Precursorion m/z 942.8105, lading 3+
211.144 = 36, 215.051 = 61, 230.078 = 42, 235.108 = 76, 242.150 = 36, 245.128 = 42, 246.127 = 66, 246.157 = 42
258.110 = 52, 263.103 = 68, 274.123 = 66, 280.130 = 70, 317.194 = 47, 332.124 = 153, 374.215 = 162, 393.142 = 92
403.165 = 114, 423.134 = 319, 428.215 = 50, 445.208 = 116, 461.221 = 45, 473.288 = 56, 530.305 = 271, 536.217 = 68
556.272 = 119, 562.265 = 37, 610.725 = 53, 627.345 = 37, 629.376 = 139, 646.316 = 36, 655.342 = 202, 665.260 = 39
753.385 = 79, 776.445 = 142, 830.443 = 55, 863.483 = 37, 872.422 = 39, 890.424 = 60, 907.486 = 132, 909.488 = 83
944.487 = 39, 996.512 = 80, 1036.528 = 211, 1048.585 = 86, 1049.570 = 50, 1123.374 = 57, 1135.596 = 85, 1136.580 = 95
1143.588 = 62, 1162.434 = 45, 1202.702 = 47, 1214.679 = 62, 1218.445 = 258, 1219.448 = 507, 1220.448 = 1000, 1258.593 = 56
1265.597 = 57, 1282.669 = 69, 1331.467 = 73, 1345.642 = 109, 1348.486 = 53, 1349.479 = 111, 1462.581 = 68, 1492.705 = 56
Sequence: AVAGEAGVPFIATSGSEFVEMFVGVGAAR
Estimated probability: 99%
Lower-ranked matches: none
Formula: C127H196N32O39S
Monoisotopic mass: 2825.4058 Da
Bond coverage: 16 of 28
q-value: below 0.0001
Source protein: FtsH protease (FTSH, D8LBE1)
Species: Ectocarpus siliculosus
Order not fixed by the main ion series: A1-A3, G4-E5, A6-G7, P9-A12, T13-E17, A28-R29
Annotation: 242.150 (b3) | 246.157 (y2) | 258.110 (int AGE) | 317.194 (y3) | 374.215 (y4) | 428.215 (b5) | 473.288 (y5) | 530.305 (y6) | 556.272 (b7) | 627.345 (a8) | 629.376 (y7) | 655.342 (b8) | 776.445 (y8) | 872.422 (y17^2) | 907.486 (y9) | 1036.528 (y10) | 1135.596 (y11) | 1282.669 (y12)
Likely also present: NDYFSDFSGVYSQISR, 2+, precursor 942.92. Ions: 230.078 (b2) | 393.142 (b3) | 909.488 (y8) | 996.512 (y9) | 1143.588 (y10) | 1345.642 (y12) | 1492.705 (y13)

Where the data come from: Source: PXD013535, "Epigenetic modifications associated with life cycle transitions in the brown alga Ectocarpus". In terms of species, the sample is from Ectocarpus siliculosus. The sample: strain: Ec32; material: histones from isolated nuclei; extract: acid-extracted histones, SDS-PAGE gel band, protease digest. Digestion: trypsin. MS/MS on Q Exactive HF-X, fragmentation by HCD.